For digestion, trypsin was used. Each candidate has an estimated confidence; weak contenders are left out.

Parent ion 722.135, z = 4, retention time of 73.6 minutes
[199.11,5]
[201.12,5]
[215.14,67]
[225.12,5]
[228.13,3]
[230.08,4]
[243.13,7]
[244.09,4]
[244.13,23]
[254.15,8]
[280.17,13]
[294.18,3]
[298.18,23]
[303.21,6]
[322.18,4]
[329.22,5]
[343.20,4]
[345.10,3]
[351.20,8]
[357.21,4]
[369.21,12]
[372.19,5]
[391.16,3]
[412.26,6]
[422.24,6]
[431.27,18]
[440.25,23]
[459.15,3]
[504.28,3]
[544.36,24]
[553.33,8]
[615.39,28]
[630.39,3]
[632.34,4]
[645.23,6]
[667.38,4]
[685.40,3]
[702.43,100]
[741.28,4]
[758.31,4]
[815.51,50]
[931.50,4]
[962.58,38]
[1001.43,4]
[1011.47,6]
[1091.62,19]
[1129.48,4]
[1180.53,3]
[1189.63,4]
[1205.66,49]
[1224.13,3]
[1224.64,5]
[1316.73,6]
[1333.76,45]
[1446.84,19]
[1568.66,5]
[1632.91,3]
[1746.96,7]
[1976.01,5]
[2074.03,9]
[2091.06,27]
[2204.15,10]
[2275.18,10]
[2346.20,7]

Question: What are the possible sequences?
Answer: EIPVTAAINDDNWIKNEFLSAIQKR 0.99

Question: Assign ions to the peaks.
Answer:
303.21  y2
431.27  y3
544.36  y4
615.39  y5
702.43  y6
815.51  y7
962.58  y8
1091.62  y9
1205.66  y10
1333.76  y11
667.38  y11^2
1446.84  y12
1746.96  y14
931.50  y15^2
2091.06  y17
2204.15  y18
2275.18  y19
2346.20  y20
1224.13  y21^2
243.13  b2
685.40  y6-17
1316.73  y11-17
2074.03  y17-17
225.12  b2-18
322.18  b3-18
215.14  a2
201.12  internal-VT
228.13  internal-IN
230.08  internal-ND
244.09  internal-NE
244.13  internal-TAA
280.17  internal-PVT-18
298.18  internal-PVT
343.20  internal-VTAA
345.10  internal-NDD
357.21  internal-TAAI
369.21  internal-PVTA
372.19  internal-KNE
391.16  internal-NEF
440.25  internal-PVTAA
459.15  internal-NDDN
553.33  internal-PVTAAI